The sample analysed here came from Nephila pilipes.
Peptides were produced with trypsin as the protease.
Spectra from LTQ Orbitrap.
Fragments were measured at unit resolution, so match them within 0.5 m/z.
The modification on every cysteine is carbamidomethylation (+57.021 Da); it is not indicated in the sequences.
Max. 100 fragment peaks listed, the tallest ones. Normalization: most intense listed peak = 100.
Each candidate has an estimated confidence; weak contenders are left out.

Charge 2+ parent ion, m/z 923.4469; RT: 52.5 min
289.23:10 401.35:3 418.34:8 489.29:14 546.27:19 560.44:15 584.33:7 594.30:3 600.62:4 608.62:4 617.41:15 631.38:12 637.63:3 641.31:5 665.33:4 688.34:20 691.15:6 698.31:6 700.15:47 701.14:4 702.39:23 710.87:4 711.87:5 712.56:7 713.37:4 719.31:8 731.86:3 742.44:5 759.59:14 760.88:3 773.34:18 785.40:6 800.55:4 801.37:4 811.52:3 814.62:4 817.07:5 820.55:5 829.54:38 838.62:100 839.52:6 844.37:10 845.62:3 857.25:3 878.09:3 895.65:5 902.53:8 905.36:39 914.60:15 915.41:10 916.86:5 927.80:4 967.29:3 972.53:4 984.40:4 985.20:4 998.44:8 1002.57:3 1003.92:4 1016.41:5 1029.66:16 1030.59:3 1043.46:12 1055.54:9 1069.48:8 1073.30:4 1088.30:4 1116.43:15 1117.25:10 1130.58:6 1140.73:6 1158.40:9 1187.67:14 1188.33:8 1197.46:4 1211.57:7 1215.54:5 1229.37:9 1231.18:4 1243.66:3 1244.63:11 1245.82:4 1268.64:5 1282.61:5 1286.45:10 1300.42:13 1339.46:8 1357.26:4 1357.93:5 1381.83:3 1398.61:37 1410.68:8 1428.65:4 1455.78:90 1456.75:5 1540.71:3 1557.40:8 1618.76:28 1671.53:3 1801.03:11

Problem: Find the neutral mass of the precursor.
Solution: 1844.879 Da [(m/z − 1.00728) × 2].

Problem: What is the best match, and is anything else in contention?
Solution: GIGYGPGGGSGAAAAAAAAEGGR [99%]

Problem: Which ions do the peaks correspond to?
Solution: 289.23 y3, 418.34 y4, 489.29 y5, 560.44 y6, 584.33 b7-H2O, 594.30 y15^2+, 631.38 y7, 641.31 b8-H2O, 688.34 a9, 698.31 b9-H2O, 700.15 y18^2+, 702.39 y8, 773.34 y9, 785.40 b10-H2O, 829.54 y21-H2O^2+, 838.62 y21^2+, 844.37 y10, 914.60 parent-H2O^2+, 984.40 b13-H2O, 1002.57 b13, 1043.46 y13, 1055.54 b14-H2O, 1130.58 y14, 1187.67 y15, 1197.46 b16-H2O, 1215.54 b16, 1244.63 y16, 1245.82 y16 isotope, 1268.64 b17-H2O, 1286.45 b17, 1398.61 y18, 1410.68 b19-H2O, 1428.65 b19, 1455.78 y19, 1456.75 y19 isotope, 1618.76 y20

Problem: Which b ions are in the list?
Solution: b13, b16, b17 and b19.

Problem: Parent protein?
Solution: Major ampullate spidroin 3B variant 1 (MaSp3B1, A0A8X6QY90), residues 295 to 317.

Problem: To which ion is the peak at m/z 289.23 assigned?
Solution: At m/z 289.23 the ion is y3, which denotes the last 3 residues (GGR), charge 1+.

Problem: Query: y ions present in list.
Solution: y3, y4, y5, y6, y7, y8, y9, y10, y13, y14, y15, y16, y18, y19, y20 and y21.